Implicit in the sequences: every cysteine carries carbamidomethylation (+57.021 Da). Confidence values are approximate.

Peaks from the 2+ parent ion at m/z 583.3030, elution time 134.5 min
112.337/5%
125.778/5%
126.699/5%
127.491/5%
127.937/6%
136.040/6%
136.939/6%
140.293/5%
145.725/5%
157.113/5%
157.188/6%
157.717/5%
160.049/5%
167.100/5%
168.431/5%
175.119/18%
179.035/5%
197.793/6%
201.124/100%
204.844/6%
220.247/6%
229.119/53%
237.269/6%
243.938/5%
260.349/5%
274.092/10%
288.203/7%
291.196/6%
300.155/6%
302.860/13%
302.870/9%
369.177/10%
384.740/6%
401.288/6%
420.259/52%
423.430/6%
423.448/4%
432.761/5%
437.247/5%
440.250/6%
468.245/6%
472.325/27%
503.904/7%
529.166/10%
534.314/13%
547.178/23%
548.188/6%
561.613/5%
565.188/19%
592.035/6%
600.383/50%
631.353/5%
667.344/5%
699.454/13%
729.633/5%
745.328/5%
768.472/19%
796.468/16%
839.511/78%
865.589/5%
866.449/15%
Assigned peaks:
  175.119 y_1
  288.203 y_2
  401.288 y_3
  472.325 y_4
  600.383 y_5
  699.454 y_6
  866.449 y_7
  229.119 b_2
  300.155 b_3
  768.472 y_7-98
  384.740 y_7-98(2+)
  839.511 y_8-98
  420.259 y_8-98(2+)
  369.177 b_4-98
  468.245 b_5-98
  667.344 b_7-98
  201.124 a_2
  534.314 prec-98(2+)
Best match: DLAS[Phospho]VQALLR
Confidence: confident, 99%
Could also be: none
PTMs: phosphorylation on S4; Error: +0.9 ppm; Bonds covered: 8 of 9; Source protein: Spectrin alpha chain, non-erythrocytic 1 (SPTAN1, Q13813); Residues: 286-295; Species: Homo sapiens; Measured neutral mass: 1164.591 Da; Residues whose order the peaks leave open: D1-L2

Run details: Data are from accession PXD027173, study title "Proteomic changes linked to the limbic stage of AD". Species of origin: Homo sapiens. Sample details: material: brain tissue, entorhinal cortex; clinical group: Alzheimer's disease (Braak stage III-IV); extract: Fe(III)-IMAC phosphopeptide enrichment. Protein digestion was performed with trypsin. Instrument: Q Exactive HF (fragmentation by HCD).